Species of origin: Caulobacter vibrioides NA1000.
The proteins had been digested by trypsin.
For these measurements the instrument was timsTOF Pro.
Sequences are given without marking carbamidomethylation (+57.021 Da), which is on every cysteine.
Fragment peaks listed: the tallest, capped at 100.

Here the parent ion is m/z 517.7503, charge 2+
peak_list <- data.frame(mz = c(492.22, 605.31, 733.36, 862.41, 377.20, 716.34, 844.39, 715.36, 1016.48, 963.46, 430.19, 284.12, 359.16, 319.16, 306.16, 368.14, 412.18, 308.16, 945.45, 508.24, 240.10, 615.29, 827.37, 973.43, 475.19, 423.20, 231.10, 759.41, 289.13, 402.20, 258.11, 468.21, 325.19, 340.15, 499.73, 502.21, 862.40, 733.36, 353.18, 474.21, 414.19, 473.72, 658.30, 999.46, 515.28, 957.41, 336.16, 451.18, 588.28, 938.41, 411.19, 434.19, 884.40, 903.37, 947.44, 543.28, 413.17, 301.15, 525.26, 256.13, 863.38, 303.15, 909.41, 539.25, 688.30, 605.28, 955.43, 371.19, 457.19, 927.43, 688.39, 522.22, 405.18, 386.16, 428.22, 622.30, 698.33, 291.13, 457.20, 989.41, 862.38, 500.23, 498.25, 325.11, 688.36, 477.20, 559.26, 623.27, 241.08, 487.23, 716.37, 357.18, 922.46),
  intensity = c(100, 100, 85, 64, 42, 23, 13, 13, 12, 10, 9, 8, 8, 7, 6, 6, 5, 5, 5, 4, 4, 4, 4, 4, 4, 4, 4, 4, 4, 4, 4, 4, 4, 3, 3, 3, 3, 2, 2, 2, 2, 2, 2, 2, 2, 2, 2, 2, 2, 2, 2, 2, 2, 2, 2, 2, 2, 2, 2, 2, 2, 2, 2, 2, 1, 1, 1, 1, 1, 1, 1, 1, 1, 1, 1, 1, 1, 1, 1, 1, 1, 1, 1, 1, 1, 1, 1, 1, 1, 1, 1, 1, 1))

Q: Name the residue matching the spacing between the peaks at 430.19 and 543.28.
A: With a residue mass of 113.08, leucine or isoleucine (L/I) matches the gap of 113.09.

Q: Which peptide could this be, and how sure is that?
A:
1. ATEQIDAMR: near certain, 99%

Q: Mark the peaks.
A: {"y4": 492.22, "y5": 605.31, "y6": 733.36, "y7": 862.41, "y3": 377.20, "y6-NH3": 716.34, "y7-H2O": 844.39, "y6-H2O": 715.36, "y8": 963.46, "b4": 430.19, "b3-H2O": 284.12, "y2": 306.16, "b4-H2O": 412.18, "internal EQ-H2O": 240.10, "y4-NH3": 475.19, "y7-NH3++": 423.20, "internal TE": 231.10, "y2-NH3": 289.13, "a4": 402.20, "internal EQ": 258.11, "internal EQI-H2O": 353.18, "y4-H2O": 474.21, "y8-NH3++": 473.72, "b6": 658.30, "a5": 515.28, "y5-NH3": 588.28, "b5": 543.28, "b4-NH3": 413.17, "y5++": 303.15, "internal EQI": 371.19, "internal QIDA": 428.22, "internal QID": 357.18}

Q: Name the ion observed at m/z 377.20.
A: You are looking at y3 at m/z 377.20, which corresponds to the last 3 residues (AMR), charge 1+.

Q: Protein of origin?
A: Organic solvent resistance transport system permease (CCNA_03809, A0A0H3CEF2), residues 134 to 142.